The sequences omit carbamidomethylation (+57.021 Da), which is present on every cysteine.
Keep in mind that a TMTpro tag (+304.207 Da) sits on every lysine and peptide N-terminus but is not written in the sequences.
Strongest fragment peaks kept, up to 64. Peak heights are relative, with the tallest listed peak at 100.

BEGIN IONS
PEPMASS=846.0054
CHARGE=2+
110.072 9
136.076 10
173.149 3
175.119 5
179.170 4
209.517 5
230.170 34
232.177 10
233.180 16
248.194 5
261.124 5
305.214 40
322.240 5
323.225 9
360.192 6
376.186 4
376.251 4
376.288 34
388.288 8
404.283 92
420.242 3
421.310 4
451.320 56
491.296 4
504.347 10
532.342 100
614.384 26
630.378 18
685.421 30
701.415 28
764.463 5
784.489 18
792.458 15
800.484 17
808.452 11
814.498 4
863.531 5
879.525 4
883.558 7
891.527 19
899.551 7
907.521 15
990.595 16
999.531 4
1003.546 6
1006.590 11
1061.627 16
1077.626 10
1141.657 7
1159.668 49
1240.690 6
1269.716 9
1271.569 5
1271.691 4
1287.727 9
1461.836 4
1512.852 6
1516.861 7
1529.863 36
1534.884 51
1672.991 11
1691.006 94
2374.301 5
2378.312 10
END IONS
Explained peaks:
m/z 451.320: y1 +K
m/z 614.384: y2 +Y
m/z 685.421: y3 +A
m/z 784.489: y4 +V
m/z 883.558: y5 +V
m/z 1159.668: y7 +P[+15.9949]Y
m/z 1287.727: y8 +Q
m/z 404.283: b1 +V
m/z 532.342: b2 +Q
m/z 808.452: b4 +P[+15.9949]Y
m/z 907.521: b5 +V
m/z 1006.590: b6 +V
m/z 1077.626: b7 +A
m/z 1240.690: b8 +Y
m/z 376.288: a1
m/z 504.347: a2
m/z 879.525: a5
m/z 1691.006: precursor
m/z 376.186: internal P[+15.9949]YV
m/z 136.076: immonium Y
m/z 305.214: intact tag
Best candidate: VQP[+15.9949]YVVAYK, tentative
Neutral mass: 1689.996 Da

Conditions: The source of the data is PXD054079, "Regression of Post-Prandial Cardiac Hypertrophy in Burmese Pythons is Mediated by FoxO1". Organism(s): Python bivittatus. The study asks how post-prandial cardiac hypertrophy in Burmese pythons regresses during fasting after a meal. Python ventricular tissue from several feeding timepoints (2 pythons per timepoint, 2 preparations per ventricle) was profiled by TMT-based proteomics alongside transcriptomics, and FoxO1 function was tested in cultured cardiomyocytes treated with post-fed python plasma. Experimental condition: material: heart ventricle tissue; mixed: pooled feeding timepoints (TMT multiplex). Enzymatic digestion was performed using trypsin. Instrument: Q Exactive HF-X. Multiply charged fragments may be listed at their singly charged m/z, since the data were charge-deconvoluted.